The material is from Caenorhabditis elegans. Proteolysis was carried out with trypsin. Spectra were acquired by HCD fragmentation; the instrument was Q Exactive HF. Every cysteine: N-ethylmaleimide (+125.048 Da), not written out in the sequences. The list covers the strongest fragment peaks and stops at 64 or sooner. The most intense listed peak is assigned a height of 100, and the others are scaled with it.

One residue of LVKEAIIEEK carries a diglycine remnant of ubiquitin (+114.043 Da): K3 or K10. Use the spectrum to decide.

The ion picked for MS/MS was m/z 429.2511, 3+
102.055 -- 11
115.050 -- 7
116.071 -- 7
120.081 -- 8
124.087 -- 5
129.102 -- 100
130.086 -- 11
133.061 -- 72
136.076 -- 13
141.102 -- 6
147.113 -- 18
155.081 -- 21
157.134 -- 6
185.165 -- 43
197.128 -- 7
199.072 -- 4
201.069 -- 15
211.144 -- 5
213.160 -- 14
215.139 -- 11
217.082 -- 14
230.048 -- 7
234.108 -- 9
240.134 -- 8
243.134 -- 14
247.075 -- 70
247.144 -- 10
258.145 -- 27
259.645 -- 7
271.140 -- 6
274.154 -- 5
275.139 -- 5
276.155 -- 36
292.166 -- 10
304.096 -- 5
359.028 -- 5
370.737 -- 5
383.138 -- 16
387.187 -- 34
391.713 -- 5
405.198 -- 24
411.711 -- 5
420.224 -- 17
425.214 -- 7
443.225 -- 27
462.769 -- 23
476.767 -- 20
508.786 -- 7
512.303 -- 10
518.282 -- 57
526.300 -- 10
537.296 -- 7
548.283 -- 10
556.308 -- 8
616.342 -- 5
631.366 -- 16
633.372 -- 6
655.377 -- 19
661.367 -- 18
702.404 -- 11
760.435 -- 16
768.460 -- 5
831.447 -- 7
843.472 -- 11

For y2 at 276.155, y3 at 405.198 and y4 at 518.282, K3 gives a match and placement on K10 gives none. Assigned site K3: LVK(gg)EAIIEEK.

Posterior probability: 0.99
Interpreted peaks:
m/z 129.10: y1-H2O
m/z 518.28: y4
m/z 185.17: a2
m/z 276.16: y2
m/z 387.19: y3-H2O
m/z 258.15: y2-H2O
m/z 443.23: internal K(gg)EA
m/z 405.20: y3
m/z 655.38: b5
m/z 147.11: y1
m/z 631.37: y5
m/z 213.16: b2
m/z 702.40: y6
m/z 102.06: imm(E)
m/z 130.09: y1-NH3
m/z 556.31: internal K(gg)EAI
m/z 831.45: y7
m/z 425.21: internal K(gg)EA-H2O
m/z 537.30: y8^2
m/z 259.65: y4^2
m/z 768.46: b6